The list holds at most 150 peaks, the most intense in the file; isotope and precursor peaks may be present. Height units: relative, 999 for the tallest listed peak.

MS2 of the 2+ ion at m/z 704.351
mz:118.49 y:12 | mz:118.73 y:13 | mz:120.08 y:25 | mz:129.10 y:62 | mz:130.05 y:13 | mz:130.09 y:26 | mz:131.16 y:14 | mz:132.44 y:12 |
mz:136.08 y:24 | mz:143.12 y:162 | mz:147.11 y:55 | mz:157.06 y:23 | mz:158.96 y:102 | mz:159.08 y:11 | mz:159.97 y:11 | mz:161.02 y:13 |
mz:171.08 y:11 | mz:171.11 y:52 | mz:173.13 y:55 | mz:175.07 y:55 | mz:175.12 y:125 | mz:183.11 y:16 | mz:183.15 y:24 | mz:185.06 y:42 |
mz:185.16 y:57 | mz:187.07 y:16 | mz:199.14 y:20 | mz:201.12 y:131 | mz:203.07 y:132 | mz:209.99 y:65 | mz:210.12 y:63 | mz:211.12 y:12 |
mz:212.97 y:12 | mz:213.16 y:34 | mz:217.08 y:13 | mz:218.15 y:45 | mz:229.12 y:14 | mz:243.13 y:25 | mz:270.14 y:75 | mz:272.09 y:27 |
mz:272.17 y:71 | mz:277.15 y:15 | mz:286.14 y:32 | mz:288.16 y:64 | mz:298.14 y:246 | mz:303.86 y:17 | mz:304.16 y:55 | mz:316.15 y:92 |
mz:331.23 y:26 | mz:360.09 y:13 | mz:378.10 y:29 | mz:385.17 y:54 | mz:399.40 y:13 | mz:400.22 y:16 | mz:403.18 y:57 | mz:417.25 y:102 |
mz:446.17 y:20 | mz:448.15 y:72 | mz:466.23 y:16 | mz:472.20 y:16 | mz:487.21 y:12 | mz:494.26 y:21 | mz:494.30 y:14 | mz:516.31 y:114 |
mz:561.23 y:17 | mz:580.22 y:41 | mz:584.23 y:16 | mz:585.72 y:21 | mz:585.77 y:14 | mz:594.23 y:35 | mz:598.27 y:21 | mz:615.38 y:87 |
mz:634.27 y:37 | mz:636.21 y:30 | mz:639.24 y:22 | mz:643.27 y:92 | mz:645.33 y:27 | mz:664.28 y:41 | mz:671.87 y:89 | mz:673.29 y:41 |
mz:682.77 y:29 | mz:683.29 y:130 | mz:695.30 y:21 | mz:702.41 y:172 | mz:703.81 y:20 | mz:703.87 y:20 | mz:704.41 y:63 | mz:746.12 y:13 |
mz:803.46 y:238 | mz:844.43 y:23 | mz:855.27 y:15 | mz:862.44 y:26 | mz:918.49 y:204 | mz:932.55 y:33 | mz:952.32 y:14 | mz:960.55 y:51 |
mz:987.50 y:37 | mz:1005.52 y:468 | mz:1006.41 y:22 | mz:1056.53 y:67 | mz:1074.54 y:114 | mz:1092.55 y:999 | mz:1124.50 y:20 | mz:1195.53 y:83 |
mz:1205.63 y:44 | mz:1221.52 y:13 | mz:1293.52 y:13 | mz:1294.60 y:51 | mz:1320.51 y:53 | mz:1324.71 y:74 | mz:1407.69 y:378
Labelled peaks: y10 1092.55 | y9 1005.52 | parent 1407.69 | b3-H2O 298.14 | y7 803.46 | y8 918.49 | y6 702.41 | b2 203.07 | SI internal 201.12 | y1 175.12 | y4 516.31 | y10-H2O 1074.54 | y3 417.25 | b3 316.15 | y5 615.38 | a3 288.16 | b4 403.18 | VI-CO internal 185.16 | a2 175.07 | SI-CO internal 173.13 | y2 304.16 | b4-H2O 385.17 | y11 1205.63 | b2-H2O 185.06 | y9-H2O 987.50 | VI internal 213.16 | IE internal 243.13 | y9-H2O++ 494.26 | VV internal 199.14 | SI-H2O internal 183.11 | y3-NH3 400.22 | b5-H2O 472.20 | DT internal 217.08
Shortlist:
- DSISSDTSVVIER	0.99
Formula: C57H98N16O25; Theoretical neutral mass: 1406.6889 Da; Share of listed intensity explained: 61%; Bond coverage: 11 of 12

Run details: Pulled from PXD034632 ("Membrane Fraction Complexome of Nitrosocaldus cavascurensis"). Source species: Candidatus Nitrosocaldus cavascurensis. The study investigates the subunit composition of the archaeal ammonia monooxygenase (AMO) complex using blue-native PAGE complexome profiling of membrane protein complexes. This dataset covers the thermophilic ammonia-oxidizing archaeon Nitrosocaldus cavascurensis, grown as a bioreactor batch culture; selected gel bands from one membrane preparation were analysed by mass spectrometry. Experimental condition: material: cell membrane fraction; medium: freshwater medium with 1 mM ammonium chloride and 1 mM pyruvate; setting: bioreactor batch culture at 68 °C, pH 7.0; extract: n-dodecyl-beta-D-maltoside solubilized membrane proteins, blue-native PAGE gel bands. Protease for the digest: trypsin. The instrument used was Q Exactive HF. Fragment peaks have been charge-reduced to 1+ wherever their charge could be determined.